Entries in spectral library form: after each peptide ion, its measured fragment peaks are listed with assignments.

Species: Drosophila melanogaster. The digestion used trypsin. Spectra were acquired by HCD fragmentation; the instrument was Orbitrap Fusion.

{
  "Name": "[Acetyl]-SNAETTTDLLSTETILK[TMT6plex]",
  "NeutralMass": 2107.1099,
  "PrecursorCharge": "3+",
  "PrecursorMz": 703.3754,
  "ms2": [[120.081,4],[136.076,2],[158.092,4,"internal NA-CO"],[171.076,3,"internal ST-H2O"],[175.119,4],[176.160,2],[184.072,3],[185.092,6,"internal TT-H2O"],[186.087,3,"internal NA"],[187.144,5,"internal TI-CO"],[188.160,2],[189.087,2,"internal ST"],[195.076,2],[199.181,2],[201.087,5,"internal AE"],[201.123,3,"internal LS"],[203.103,6,"internal TT"],[213.087,6,"internal ET-H2O"],[215.139,3,"internal TI"],[217.082,3,"internal TD"],[226.082,46,"b(2)-H2O"],[229.118,4,"internal DL"],[230.170,37,"whole tag"],[231.097,5,"internal ET"],[244.092,23,"b(2)"],[248.180,30],[252.098,2],[270.108,5],[273.212,4],[284.160,2],[286.139,2],[287.134,7,"a(3)"],[297.119,3,"b(3)-H2O"],[298.103,6,"b(3)-NH3"],[300.119,5,"internal TTD-H2O"],[314.134,6],[315.129,35,"b(3)"],[315.259,2],[318.129,7,"internal TTD"],[330.165,7,"internal TDL"],[342.202,2,"internal DLL"],[343.254,2],[345.197,20],[353.215,2],[376.275,71,"y(1)"],[381.726,3],[383.155,3],[399.150,2],[401.166,7],[403.218,2],[413.203,3],[419.177,7,"internal TTTD"],[426.161,2,"b(4)-H2O"],[427.145,2,"b(4)-NH3"],[431.213,4,"internal TTDL"],[433.297,12],[443.249,2,"internal TDLL"],[444.172,10,"b(4)"],[473.327,3],[475.344,3],[488.356,3],[489.359,100,"y(2)"],[496.240,5],[512.198,4],[514.250,5],[526.287,3],[527.209,4,"b(5)-H2O"],[530.209,3],[532.260,3],[544.297,2],[545.219,4,"b(5)"],[548.324,4],[568.365,4],[602.443,22,"y(3)"],[609.324,3],[627.334,4],[628.257,6,"b(6)-H2O"],[643.294,3],[711.293,2],[729.305,3,"b(7)-H2O"],[751.456,3],[814.523,3,"y(5)-H2O"],[826.322,2],[827.304,2],[832.534,10,"y(5)"],[837.991,2],[838.494,3],[844.331,5,"b(8)-H2O"],[882.040,5],[915.570,3,"y(6)-H2O"],[930.549,3],[933.581,8,"y(6)"],[939.404,2],[957.416,3,"b(9)-H2O"],[975.072,3],[975.573,5],[984.592,5],[1002.603,7,"y(7)-H2O"],[1020.613,19,"y(7)"],[1133.696,5,"y(8)"]]
}
Assignment confidence: 0.99

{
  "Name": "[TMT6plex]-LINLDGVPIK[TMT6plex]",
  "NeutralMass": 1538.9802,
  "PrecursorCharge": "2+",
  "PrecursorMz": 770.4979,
  "ms2": [[120.081,8],[136.076,8],[157.133,1],[158.092,1],[159.092,2],[173.150,2],[175.119,6],[175.156,2],[176.160,4],[183.149,2,"internal PI-CO"],[186.153,3],[188.159,5],[201.123,2,"internal LD-CO"],[211.144,2,"internal PI"],[212.103,2],[217.082,2],[217.097,3],[218.150,1],[228.134,3,"internal IN"],[229.118,1,"internal LD"],[229.167,3],[230.077,1],[230.170,81,"whole tag"],[241.081,2],[245.077,2],[245.091,3],[248.181,20],[258.108,2],[273.212,1],[287.191,2],[289.133,1],[301.114,2],[301.207,2],[313.243,1],[315.259,22,"a(1)"],[329.145,2],[343.254,45,"b(1)"],[344.213,1],[359.239,5],[372.280,2],[376.275,48,"y(1)"],[400.182,3,"internal NLDG"],[400.275,4],[428.287,3],[428.343,6,"a(2)"],[431.297,2],[447.312,4],[456.338,21,"b(2)"],[473.328,1],[489.359,5,"y(2)"],[490.318,1],[499.250,1],[499.344,2],[513.359,4],[542.386,3,"a(3)"],[559.292,2],[568.400,1,"y(3)-H2O"],[570.381,32,"b(3)"],[585.410,3],[586.412,100,"y(3)"],[588.309,4],[613.236,2],[655.470,6,"a(4)"],[683.464,8,"b(4)"],[685.481,3,"y(4)"],[687.378,8],[700.491,2],[705.449,2],[712.303,2],[721.371,2],[726.507,2],[733.445,2],[741.434,1],[742.502,25,"y(5)"],[758.438,2],[761.490,2,"prec-H2O 2+"],[761.985,7,"prec-NH3 2+"],[781.465,2,"b(5)-NH3"],[798.492,34,"b(5)"],[800.462,4],[840.461,2],[855.513,32,"b(6)"],[868.407,1],[886.496,1],[901.509,3],[909.561,1],[926.587,19,"a(7)"],[937.557,1,"b(7)-NH3"],[949.519,4],[954.582,30,"b(7)"],[970.613,5,"y(7)"],[1084.655,6,"y(8)"],[1147.693,1,"b(9)-NH3"],[1164.716,3,"b(9)"],[1197.740,5,"y(9)"],[1206.619,1],[1310.825,1],[1365.833,2],[1381.861,4],[1382.862,8]]
}
Assignment confidence: 0.99

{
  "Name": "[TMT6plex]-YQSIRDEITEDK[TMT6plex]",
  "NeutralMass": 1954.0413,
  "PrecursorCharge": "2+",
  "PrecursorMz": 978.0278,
  "ms2": [[156.123,3],[156.129,2],[158.136,3],[159.133,3],[173.150,5],[175.156,2],[176.160,6],[186.153,5],[188.160,5],[229.167,3],[230.170,100,"whole tag"],[248.180,3],[313.243,3],[330.270,3],[331.254,2],[359.249,3,"y(1)-NH3"],[365.238,9,"a(1)"],[375.271,3],[376.275,100,"y(1)"],[393.233,19,"b(1)"],[474.276,2,"y(2)-NH3"],[491.302,19,"y(2)"],[493.297,5,"a(2)"],[521.292,20,"b(2)"],[547.295,2],[561.293,3,"b(7) 2+"],[580.329,4,"a(3)"],[590.313,2,"b(3)-H2O"],[608.324,18,"b(3)"],[620.345,8,"y(3)"],[674.369,3,"y(9) 2+"],[693.413,6],[703.400,2,"b(4)-H2O"],[717.885,3,"y(10) 2+"],[721.397,12],[732.880,3,"b(10) 2+"],[738.434,3],[790.393,15,"b(11) 2+"],[799.399,9],[834.475,11,"y(5)"],[835.486,13],[849.514,2,"a(5)"],[860.482,6,"b(5)-NH3"],[877.509,11,"b(5)"],[890.453,2],[890.953,3],[894.536,4],[895.519,9],[898.964,2],[899.465,5],[900.468,6],[920.552,7],[932.504,2],[945.509,7,"y(6)-H2O"],[947.506,3],[948.011,7],[950.514,2],[956.015,6],[960.511,4],[961.006,6],[963.520,16,"y(6)"],[969.022,14,"prec-H2O 2+"],[969.517,53,"prec-NH3 2+"],[975.510,19,"b(6)-NH3"],[992.536,24,"b(6)"],[1061.535,2],[1076.558,4],[1078.547,10,"y(7)"],[1093.583,10,"a(7)"],[1104.551,13,"b(7)-NH3"],[1121.578,13,"b(7)"],[1206.667,2,"a(8)"],[1217.632,8,"b(8)-NH3"],[1234.659,4,"b(8)"],[1307.715,2],[1318.686,3,"b(9)-NH3"],[1417.738,2,"y(10)-NH3"],[1420.728,2],[1422.649,3],[1424.661,3],[1436.758,5,"a(10)"],[1447.724,2,"b(10)-NH3"],[1464.753,10,"b(10)"],[1481.779,3],[1482.769,6],[1507.796,6],[1535.753,3],[1561.767,3,"b(11)-H2O"],[1562.748,7,"b(11)-NH3"],[1579.779,50,"b(11)"],[1597.790,20],[1725.885,6],[1737.884,2],[1753.898,2],[1755.900,2],[1779.900,9],[1780.899,12],[1782.906,11],[1796.920,15],[1797.921,33]]
}
Assignment confidence: 0.99